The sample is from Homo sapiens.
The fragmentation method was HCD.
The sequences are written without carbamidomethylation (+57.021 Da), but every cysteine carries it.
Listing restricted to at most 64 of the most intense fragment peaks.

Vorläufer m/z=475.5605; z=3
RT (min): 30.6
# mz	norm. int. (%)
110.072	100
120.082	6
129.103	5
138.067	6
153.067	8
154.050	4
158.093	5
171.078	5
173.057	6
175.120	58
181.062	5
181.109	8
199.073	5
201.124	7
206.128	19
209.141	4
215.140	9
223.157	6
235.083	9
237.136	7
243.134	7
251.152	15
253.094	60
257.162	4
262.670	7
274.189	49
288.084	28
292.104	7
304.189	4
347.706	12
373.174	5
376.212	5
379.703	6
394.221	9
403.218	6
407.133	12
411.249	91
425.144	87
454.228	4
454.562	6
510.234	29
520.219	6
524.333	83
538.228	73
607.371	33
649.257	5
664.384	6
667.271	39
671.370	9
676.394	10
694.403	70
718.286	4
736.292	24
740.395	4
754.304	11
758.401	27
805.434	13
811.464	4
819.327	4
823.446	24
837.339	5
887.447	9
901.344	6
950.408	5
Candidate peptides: {"HDGDIESM(ox)LHVR": "99%"}
Modified residues: oxidation on M8; Monoisotopic mass: 1423.6514 Da; Share of listed intensity explained: 89%; Cleavages seen: 9 of 11; Source protein: Raftlin-2 (RFTN2, Q52LD8); Species: Homo sapiens; Measured neutral mass: 1423.660 Da
Ion assignments: y1 +R at 175.120, y2 +V at 274.189, y3 +H at 411.249, y3^2 at 206.128, y4 +L at 524.333, y4^2 at 262.670, y5 +M(ox) at 671.370, y6 +S at 758.401, y6^2 at 379.703, y7 +E at 887.447, b2 +HD at 253.094, b4 +GD at 425.144, b5 +I at 538.228, b6 +E at 667.271, b7 +S at 754.304, b8 +M(ox) at 901.344, y1-NH3 at 158.093, y2-NH3 at 257.162, y3-NH3 at 394.221, y5-CH4SO at 607.371, y6-CH4SO at 694.403, y6-H2O at 740.395, y6-CH4SO^2 at 347.706, y7-CH4SO at 823.446, b2-H2O at 235.083, b3-H2O at 292.104, b4-H2O at 407.133, b5-H2O at 520.219, b6-H2O at 649.257, b7-H2O at 736.292, b8-CH4SO at 837.339, a5 at 510.234, parent-CH4SO^3 at 454.228, int(DG) at 173.057, int(HV-CO) at 209.141, int(IE-CO) at 215.140, int(LH-CO) at 223.157, int(HV) at 237.136, int(IE) at 243.134, int(LH) at 251.152, int(DGD) at 288.084, Imm-H at 110.072, parent-CH4SO^3 13C at 454.562